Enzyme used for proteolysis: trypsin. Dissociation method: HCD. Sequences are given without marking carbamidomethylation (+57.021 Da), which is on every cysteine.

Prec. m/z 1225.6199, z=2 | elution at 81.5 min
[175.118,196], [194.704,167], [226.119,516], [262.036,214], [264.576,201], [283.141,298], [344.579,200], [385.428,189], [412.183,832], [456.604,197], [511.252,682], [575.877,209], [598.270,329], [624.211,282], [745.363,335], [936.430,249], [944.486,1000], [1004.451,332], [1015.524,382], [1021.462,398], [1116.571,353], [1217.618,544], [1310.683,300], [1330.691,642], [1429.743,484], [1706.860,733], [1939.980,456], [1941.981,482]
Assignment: PQGEVSFFEVLTTAPFSHELSK
Conf.: confident
Elemental formula: C113H168N26O35
Calculated monoisotopic mass: 2449.2165 Da
Precursor error: +3.6 ppm
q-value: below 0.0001
Measured neutral mass: 2449.225 Da
Annotated peaks:
944.486	y8
1015.524	y9 +A
1116.571	y10 +T
1217.618	y11 +T
1330.691	y12 +L
1939.980	y17
226.119	b2 +PQ
283.141	b3 +G
412.183	b4 +E
511.252	b5 +V
1021.462	b9